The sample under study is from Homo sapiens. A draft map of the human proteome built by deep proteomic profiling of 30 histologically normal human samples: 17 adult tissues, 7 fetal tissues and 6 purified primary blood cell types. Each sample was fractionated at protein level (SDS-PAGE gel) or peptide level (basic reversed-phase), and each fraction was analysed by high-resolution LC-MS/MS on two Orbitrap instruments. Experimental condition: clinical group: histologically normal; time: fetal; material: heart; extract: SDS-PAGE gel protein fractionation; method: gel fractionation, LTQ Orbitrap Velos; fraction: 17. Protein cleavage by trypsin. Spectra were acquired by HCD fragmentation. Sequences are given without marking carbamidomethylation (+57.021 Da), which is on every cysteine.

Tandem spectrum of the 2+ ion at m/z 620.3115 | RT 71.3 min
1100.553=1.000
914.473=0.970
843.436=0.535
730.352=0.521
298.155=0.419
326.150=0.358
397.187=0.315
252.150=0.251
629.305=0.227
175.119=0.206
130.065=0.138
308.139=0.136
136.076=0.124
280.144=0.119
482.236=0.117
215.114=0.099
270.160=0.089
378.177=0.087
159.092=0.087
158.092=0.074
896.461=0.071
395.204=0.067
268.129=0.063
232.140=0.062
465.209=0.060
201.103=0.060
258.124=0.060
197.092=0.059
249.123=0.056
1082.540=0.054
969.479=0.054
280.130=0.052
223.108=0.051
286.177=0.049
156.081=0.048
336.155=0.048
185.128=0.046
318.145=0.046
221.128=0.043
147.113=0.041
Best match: [+42.0106]-PWALTFSYGR [very strong, 99%]
Modified residues: acetylation on the N-terminus
Chemical formula: C60H82N14O15
Error: +0.0 ppm
Observed mass: 1238.608 Da
Labelled peaks:
y1: 175.119
y2: 232.140
y3: 395.204
y4: 482.236
y5: 629.305
y6: 730.352
y7: 843.436
y8: 914.473
y9: 1100.553
b2: 326.150
b3: 397.187
y1-NH3: 158.092
y2-NH3: 215.114
y3-NH3: 378.177
y4-NH3: 465.209
y8-H2O: 896.461
y9-H2O: 1082.540
b2-H2O: 308.139
a2: 298.155
int. AL: 185.128
int. TF-CO: 221.128
int. TF: 249.123
int. WA: 258.124
int. ALT: 286.177
int. TFS-H2O: 318.145
int. TFS: 336.155
imm(Y): 136.076
imm(W): 159.092